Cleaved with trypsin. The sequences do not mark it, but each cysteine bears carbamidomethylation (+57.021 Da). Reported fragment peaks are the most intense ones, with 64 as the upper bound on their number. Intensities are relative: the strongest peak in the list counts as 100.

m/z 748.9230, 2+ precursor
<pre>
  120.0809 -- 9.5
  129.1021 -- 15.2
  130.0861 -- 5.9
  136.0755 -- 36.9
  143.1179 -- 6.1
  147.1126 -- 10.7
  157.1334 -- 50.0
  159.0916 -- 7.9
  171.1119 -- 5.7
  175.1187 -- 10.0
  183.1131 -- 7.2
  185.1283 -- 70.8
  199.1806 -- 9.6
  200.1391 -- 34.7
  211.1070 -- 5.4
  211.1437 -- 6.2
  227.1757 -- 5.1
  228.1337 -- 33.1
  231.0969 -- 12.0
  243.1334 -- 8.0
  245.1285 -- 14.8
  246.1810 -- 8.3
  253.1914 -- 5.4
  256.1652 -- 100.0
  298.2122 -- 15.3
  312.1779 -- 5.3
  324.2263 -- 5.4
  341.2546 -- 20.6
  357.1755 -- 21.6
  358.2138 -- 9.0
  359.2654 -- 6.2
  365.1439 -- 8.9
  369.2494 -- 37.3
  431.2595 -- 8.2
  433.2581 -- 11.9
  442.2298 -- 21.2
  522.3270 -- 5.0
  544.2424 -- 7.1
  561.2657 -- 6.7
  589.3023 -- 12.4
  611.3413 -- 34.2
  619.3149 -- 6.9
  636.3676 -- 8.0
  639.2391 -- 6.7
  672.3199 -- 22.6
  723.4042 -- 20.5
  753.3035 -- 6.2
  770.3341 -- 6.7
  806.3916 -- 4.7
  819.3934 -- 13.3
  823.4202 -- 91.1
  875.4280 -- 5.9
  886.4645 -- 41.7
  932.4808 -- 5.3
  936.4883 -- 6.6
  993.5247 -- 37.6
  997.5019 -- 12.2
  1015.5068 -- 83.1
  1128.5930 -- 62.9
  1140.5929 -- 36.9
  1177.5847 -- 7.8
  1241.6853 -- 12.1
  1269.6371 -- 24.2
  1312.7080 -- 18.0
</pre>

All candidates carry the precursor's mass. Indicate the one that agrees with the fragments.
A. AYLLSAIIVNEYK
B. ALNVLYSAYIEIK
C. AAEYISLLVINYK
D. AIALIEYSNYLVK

Answer: D
Looking at matched b and y ions, we get 1 for A, 3 for B, 2 for C and 14 for D.

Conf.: 0.99
Peak annotations: 147.1126 y1 | 246.1810 y2 | 359.2654 y3 | 522.3270 y4 | 636.3676 y5 | 723.4042 y6 | 886.4645 y7 | 1015.5068 y8 | 1128.5930 y9 | 1241.6853 y10 | 1312.7080 y11 | 185.1283 b2 | 256.1652 b3 | 369.2494 b4 | 129.1021 y1-H2O | 130.0861 y1-NH3 | 341.2546 y3-H2O | 997.5019 y8-H2O | 157.1334 a2 | 199.1806 internal LI-CO | 227.1757 internal LI | 243.1334 internal IE | 298.2122 internal IAL | 365.1439 internal YSN | 136.0755 Imm-Y